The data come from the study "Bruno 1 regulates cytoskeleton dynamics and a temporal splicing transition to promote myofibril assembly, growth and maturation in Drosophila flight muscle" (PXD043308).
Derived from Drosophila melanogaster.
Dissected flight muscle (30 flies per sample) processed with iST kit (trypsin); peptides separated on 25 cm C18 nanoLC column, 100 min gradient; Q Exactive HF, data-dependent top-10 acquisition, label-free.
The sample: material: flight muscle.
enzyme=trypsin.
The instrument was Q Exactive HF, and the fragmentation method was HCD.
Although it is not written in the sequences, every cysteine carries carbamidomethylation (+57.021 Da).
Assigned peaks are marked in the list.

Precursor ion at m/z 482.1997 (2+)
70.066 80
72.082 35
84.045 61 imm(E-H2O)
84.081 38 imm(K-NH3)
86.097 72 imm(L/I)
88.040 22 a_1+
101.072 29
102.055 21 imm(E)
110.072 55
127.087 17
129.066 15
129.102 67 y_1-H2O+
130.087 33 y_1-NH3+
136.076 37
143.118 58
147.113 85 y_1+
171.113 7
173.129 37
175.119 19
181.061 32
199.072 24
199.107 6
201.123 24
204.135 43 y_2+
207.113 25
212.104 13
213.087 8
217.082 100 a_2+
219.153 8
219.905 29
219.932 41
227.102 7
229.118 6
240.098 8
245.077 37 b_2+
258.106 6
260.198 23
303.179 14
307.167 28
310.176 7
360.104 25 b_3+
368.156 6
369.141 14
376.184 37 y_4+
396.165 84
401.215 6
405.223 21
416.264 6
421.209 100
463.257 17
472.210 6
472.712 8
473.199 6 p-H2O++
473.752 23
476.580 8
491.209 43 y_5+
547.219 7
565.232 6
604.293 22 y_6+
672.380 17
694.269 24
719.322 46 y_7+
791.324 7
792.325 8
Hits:
1) DEDIDGDGK - low, 50%
2) DEDLDGDGK - low, 50%
Leucine and isoleucine cannot be told apart here.
Neutral mass: 962.385 Da